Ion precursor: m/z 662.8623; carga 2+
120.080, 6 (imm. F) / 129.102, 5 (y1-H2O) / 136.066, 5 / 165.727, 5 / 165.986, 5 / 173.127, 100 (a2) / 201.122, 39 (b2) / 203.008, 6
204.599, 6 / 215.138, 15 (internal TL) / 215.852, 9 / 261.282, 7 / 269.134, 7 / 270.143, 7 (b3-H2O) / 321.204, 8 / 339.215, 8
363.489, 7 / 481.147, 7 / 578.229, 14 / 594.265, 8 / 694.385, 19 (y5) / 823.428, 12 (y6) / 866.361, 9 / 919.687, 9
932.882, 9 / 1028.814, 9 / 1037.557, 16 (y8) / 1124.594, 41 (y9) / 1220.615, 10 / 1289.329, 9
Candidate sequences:
1) SLSTLETFWLK: 90%
Monoisotopic mass: 1323.7075 Da
Precursor error: +2.0 ppm
Backbone bonds with an ion: 4 of 10
Observed mass: 1323.710 Da

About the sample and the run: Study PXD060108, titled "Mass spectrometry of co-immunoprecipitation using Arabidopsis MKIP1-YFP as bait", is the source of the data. The sample derives from Arabidopsis thaliana. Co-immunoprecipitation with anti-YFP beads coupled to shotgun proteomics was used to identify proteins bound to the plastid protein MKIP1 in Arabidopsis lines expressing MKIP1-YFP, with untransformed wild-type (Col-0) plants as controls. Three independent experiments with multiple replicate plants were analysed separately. Protein digestion was performed with trypsin. Instrument: Q Exactive. Multiply charged fragments may be listed at their singly charged m/z, since the data were charge-deconvoluted.